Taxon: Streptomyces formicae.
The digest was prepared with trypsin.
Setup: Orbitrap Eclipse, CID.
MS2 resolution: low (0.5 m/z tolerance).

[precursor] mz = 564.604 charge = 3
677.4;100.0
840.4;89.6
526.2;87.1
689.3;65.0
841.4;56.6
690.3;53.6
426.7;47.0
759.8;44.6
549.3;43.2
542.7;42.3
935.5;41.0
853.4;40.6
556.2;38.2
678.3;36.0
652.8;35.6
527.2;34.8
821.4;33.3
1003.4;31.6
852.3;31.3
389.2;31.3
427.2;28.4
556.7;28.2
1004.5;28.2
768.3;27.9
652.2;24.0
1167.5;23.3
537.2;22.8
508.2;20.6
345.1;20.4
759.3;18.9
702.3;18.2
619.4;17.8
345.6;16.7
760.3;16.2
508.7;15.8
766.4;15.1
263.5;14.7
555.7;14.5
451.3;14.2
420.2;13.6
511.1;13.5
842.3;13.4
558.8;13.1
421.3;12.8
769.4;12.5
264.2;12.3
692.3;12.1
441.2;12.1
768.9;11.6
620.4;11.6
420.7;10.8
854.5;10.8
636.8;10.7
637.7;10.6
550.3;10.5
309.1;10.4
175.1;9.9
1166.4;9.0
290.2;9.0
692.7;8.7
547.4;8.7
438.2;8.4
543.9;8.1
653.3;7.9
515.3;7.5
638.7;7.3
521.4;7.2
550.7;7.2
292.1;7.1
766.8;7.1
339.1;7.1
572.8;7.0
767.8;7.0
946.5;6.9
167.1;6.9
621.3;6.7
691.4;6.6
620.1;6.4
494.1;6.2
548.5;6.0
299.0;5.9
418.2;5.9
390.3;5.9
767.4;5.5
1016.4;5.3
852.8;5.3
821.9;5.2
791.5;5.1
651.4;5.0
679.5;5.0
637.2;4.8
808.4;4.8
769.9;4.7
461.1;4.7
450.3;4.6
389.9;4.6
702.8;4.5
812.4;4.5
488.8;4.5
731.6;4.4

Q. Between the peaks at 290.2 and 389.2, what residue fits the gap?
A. Here the gap is 99.0, a match for valine (V) with its residue mass of 99.1.

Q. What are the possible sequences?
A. (+304.21)-DEAGYYYHVDR - confident, 99%

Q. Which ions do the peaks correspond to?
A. y1 = 175.1, y2 = 290.2, y5(2+) = 345.1, y3 = 389.2, b1 = 420.2, b5(2+) = 420.7, y6(2+) = 426.7, y7(2+) = 508.7, a2 = 521.4, y4 = 526.2, y4 iso1 = 527.2, y8(2+) = 537.2, b2 = 549.3, b2 iso1 = 550.3, parent-H2O(3+) = 558.8, y10(2+) = 636.8, b8(2+) = 652.8, b4 = 677.4, b4 iso1 = 678.3, y5 = 689.3, b9(2+) = 702.3, b10(2+) = 759.8, b5 = 840.4, b5 iso1 = 841.4, y6 = 852.3, b6 = 1003.4, b7 = 1166.4

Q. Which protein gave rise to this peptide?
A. Long-chain-fatty-acid--CoA ligase (KY5_6717, A0A291QJX0), residues 417 to 427.

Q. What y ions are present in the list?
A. y1, y2, y3, y4, y5, y6, y7, y8 and y10.

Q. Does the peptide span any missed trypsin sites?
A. Missed sites: 0.